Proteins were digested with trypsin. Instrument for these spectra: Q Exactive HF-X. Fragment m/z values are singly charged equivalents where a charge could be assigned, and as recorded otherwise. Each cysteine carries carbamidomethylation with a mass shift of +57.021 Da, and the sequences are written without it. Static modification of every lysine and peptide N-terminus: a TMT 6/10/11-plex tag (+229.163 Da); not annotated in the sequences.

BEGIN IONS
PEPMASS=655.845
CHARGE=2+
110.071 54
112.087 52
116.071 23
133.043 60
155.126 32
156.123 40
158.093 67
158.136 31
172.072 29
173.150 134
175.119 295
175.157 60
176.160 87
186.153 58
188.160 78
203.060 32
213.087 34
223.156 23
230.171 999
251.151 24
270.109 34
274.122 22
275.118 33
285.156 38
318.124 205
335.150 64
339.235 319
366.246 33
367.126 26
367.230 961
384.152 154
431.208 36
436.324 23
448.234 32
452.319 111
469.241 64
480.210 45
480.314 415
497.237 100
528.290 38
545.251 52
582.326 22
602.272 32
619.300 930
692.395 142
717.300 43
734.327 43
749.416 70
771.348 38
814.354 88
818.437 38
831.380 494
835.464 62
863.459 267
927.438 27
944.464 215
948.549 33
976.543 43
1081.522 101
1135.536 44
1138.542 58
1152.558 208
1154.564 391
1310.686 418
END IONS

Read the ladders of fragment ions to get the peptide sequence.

Charge 2+ and m/z 655.845 put the neutral mass of the precursor at 1309.675 Da.

y ladder, read from the C-terminal end, beginning with water plus a proton (19.018):
y1 175.119: +156.101 = R
y2 335.150: +160.031 = C(+57.02)
y3 448.234: +113.084 = L/I
y5 619.300: +171.066 = perhaps G + N (order unknown)
y6 734.327: +115.027 = D
y7 831.380: +97.053 = P
y8 944.464: +113.084 = L/I
Difference between MH+ and the last y ion: 366.22 = H with the terminal +229.16

b series, N-terminal end first, starting from the mass of a proton (1.007):
b1 367.230: +366.223 = H with the terminal +229.16
b2 480.314: +113.084 = L/I
b4 692.395: +212.081 = perhaps D + P (order unknown)
b5 749.416: +57.021 = G
b6 863.459: +114.043 = N
b7 976.543: +113.084 = L/I
Final b -> MH+ less water: 316.13 = perhaps C(+57.02) + R (order unknown)

The peptide assignment is HLPDGNICR, for which the calculated mass is 1309.676 Da. The masses do not tell L from I, so that choice is not read from the ladders.

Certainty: 99%
Ions assigned: [(230.171, "cleaved tag"), (367.230, "b1+"), (619.300, "y5+"), (831.380, "y7+"), (1310.686, "parent+"), (480.314, "b2+"), (339.235, "a1+"), (175.119, "y1+"), (863.459, "b6+"), (944.464, "y8+"), (318.124, "y2-NH3+"), (384.152, "int(PDGN)"), (692.395, "b4+"), (452.319, "a2+"), (497.237, "int(PDGNI)"), (814.354, "y7-NH3+"), (749.416, "b5+"), (158.093, "y1-NH3+"), (335.150, "y2+"), (835.464, "a6+"), (133.043, "C(cam) immonium"), (110.071, "H immonium"), (545.251, "y4-NH3+"), (112.087, "R-NH3 immonium"), (734.327, "y6+"), (976.543, "b7+"), (717.300, "y6-NH3+"), (285.156, "int(GNI)"), (431.208, "y3-NH3+"), (213.087, "int(PD)"), (270.109, "int(PDG)"), (948.549, "a7+"), (602.272, "y5-NH3+"), (448.234, "y3+"), (172.072, "int(GN)"), (927.438, "y8-NH3+"), (274.122, "int(IC)")]